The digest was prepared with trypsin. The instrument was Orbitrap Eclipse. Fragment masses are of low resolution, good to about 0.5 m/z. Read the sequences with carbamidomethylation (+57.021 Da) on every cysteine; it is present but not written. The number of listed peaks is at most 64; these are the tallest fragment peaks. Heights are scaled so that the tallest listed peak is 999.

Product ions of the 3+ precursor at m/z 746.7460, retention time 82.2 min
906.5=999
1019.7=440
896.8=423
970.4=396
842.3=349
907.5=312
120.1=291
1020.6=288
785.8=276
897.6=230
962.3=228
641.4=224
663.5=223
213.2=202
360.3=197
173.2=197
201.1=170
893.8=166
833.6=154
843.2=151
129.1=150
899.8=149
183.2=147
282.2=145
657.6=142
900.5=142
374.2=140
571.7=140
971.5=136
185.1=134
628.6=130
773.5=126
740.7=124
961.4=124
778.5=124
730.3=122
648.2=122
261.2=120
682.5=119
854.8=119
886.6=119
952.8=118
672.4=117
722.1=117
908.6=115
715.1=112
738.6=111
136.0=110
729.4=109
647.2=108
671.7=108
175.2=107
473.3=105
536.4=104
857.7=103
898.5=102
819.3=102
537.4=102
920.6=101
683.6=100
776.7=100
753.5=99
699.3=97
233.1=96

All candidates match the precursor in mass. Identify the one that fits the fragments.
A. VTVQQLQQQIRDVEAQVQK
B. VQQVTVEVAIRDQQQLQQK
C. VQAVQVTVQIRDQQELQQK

Option A, VTVQQLQQQIRDVEAQVQK. Ion matches (b and y): 10 for A, 2 for B and 3 for C.

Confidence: 99%
Peak annotations:
* 374.2 = y3
* 657.6 = y11^2
* 785.8 = y13^2
* 842.3 = y14^2
* 906.5 = y15^2
* 970.4 = y16^2
* 1019.7 = y17^2
* 201.1 = b2
* 183.2 = b2-H2O
* 282.2 = b3-H2O
* 173.2 = a2